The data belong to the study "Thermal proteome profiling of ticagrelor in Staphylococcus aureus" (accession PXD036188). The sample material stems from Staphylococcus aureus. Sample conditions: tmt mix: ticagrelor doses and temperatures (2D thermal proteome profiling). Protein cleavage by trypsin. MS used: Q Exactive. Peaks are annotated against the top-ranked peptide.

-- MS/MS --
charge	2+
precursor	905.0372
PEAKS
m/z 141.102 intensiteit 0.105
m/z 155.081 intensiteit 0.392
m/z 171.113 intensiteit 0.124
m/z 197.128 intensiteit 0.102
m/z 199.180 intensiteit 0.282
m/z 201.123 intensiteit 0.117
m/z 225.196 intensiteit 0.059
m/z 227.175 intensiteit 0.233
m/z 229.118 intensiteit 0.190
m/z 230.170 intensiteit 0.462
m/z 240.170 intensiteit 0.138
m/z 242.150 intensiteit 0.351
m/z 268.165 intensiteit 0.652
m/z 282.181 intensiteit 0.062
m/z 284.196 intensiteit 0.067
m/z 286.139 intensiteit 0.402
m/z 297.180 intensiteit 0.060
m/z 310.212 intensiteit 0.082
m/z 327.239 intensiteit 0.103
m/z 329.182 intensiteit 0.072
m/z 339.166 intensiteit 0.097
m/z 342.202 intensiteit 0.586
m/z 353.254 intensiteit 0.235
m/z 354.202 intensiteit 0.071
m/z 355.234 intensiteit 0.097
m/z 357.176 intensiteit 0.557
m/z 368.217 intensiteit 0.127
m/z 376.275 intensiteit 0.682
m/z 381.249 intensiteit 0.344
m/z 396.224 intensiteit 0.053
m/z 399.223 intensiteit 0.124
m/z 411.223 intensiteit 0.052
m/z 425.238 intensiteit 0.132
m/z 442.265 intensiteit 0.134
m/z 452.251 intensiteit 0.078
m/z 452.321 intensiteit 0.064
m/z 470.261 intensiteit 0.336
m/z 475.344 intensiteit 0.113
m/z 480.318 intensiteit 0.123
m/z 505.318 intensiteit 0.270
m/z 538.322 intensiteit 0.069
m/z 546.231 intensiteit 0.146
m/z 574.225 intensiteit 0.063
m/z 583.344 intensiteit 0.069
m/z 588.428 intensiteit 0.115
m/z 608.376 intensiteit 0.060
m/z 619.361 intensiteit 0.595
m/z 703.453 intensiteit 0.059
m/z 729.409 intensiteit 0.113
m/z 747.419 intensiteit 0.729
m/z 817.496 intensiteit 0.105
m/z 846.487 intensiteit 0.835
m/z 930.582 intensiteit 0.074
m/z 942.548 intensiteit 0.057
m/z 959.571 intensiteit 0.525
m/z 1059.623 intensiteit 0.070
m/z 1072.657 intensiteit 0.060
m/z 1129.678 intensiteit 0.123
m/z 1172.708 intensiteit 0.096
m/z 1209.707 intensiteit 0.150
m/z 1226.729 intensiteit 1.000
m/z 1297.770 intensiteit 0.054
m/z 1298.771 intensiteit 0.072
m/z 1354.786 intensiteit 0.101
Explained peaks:
y1 376.275
y2 505.318
y3 619.361
y4 747.419
y5 846.487
y6 959.571
y7 1072.657
y8 1129.678
y9 1226.729
y10 1297.770
y11 1354.786
b2 227.175
b3 342.202
b6 583.344
y4-H2O 729.409
y6-NH3 942.548
y9-NH3 1209.707
b12-H2O 1172.708
a2 199.180
internal-PG 155.081
internal-LG 171.113
internal-LD-CO 201.123
internal-LD 229.118
internal-LGA 242.150
internal-PGI 268.165
internal-GII 284.196
internal-DLG 286.139
internal-DLGA 357.176
internal-PGII 381.249
internal-LDLG 399.223
internal-PGIIV 480.318
internal-PGIIVQ 608.376
cleaved tag 230.170
y10 M+1 1298.771
Peptide candidates:
1) LLDLGAPGIIVQNEK(tmt) (99%)
Calculated mass: 1808.0610 Da | Mass error: -0.7 ppm | Cleavages seen: 13 of 14 | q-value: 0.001 | Residues the ladder does not order: none